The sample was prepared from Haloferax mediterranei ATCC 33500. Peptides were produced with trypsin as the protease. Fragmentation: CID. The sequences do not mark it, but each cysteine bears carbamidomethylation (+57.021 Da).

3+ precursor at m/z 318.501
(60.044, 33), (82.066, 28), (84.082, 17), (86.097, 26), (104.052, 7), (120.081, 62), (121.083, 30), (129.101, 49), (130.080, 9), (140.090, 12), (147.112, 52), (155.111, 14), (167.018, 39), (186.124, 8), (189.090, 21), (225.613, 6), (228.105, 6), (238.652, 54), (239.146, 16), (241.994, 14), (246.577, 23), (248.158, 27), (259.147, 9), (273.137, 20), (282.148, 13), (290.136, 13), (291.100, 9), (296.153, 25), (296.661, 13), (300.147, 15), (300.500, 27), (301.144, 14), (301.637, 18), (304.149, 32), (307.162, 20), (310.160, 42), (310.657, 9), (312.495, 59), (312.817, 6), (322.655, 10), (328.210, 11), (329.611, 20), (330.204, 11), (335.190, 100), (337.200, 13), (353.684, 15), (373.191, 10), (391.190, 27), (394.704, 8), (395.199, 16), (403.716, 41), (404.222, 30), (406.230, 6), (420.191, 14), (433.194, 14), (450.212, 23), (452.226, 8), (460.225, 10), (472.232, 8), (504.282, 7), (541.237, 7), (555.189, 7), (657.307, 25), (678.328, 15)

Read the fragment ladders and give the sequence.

The uncharged mass of the precursor at m/z 318.501 (3+) is 952.481 Da.

y series (read from the C-terminus; start 19.018, water plus a proton):
y1 147.112: +128.094 = K
y2 248.158: +101.046 = T
y3 335.190: +87.032 = S
y4 450.212: +115.022 = D
y6 678.328: +228.116 = a gap that may be D + L/I, or E + V (this step gives no order)
Last y ion to whole peptide (MH+): 275.16 = a gap that may be F + K (this step gives no order)

Take a proton (1.007) as the start and read the b series from the N-terminus:
b(n) 391.190: +390.183 = an unresolved gap
b(n) 504.282: +113.092 = L/I

From b 391.190, y 678.328 and the neutral mass: 115.02 = D

That gives [gap 275.16]DLDSTK; these steps do not settle the rest. Read L as L or I.

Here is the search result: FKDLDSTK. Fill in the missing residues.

275.16 = FK (calculated 275.163)
Total: 952.487 Da calculated, 952.481 Da from the precursor.

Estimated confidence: 0.99
Matched peaks:
335.190,y3
120.081,F immonium
312.495,parent-H2O 3+
147.112,y1
129.101,y1-H2O
310.160,b5 2+
403.716,y7 2+
60.044,S immonium
248.158,y2
391.190,b3
86.097,L/I immonium
450.212,y4
301.637,b5-NH3 2+
84.082,K-NH3 immonium
395.199,b7-H2O 2+
678.328,y6
433.194,y4-NH3
282.148,y5 2+
373.191,b3-H2O
259.147,b2-NH3
394.704,y7-H2O 2+
504.282,b4
225.613,y4 2+